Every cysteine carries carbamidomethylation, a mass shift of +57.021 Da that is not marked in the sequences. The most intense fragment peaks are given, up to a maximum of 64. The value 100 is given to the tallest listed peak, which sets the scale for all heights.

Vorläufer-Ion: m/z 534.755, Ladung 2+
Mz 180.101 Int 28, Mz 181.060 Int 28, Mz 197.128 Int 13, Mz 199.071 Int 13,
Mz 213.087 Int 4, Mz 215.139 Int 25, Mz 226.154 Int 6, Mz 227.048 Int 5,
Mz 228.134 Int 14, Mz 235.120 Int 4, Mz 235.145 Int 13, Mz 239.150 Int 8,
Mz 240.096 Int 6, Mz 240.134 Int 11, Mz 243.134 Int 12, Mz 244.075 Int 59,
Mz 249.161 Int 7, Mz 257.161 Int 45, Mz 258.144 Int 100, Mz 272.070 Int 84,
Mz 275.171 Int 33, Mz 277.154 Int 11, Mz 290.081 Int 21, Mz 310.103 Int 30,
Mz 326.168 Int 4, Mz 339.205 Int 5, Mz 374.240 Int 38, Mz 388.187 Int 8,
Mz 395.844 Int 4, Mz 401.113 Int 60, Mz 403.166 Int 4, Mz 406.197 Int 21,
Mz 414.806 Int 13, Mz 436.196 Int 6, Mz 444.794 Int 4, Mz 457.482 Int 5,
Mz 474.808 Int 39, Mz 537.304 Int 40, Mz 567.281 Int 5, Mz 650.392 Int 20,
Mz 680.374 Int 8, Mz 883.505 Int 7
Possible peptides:
- ECELYVQK | very high
Modifications: only the fixed ones
Molecular formula: C46H73N11O16S
Bond coverage: 5 of 7
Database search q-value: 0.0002
Protein: cAMP-dependent protein kinase type I-alpha regulatory subunit (PRKAR1A, P10644)
Location: 17-24
Taxon: Homo sapiens
Precursor neutral mass: 1067.495 Da
Interpreted peaks:
y2	275.17
y3	374.24
y4	537.30
y5	650.39
b2	290.08
y2-H2O	257.16
y2-NH3	258.14
b2-H2O	272.07
b3-H2O	401.11
EL-CO internal	215.14
VQ internal	228.13
EL internal	243.13
LY-CO internal	249.16
LY internal	277.15
ELY-H2O internal	388.19
CEL internal	403.17
ELY internal	406.20

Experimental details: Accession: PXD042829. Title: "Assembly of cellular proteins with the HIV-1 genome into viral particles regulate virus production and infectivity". Origin (species): Homo sapiens. Protease used: trypsin. Instrument used: Q Exactive. Fragment peaks have been charge-reduced to 1+ wherever their charge could be determined.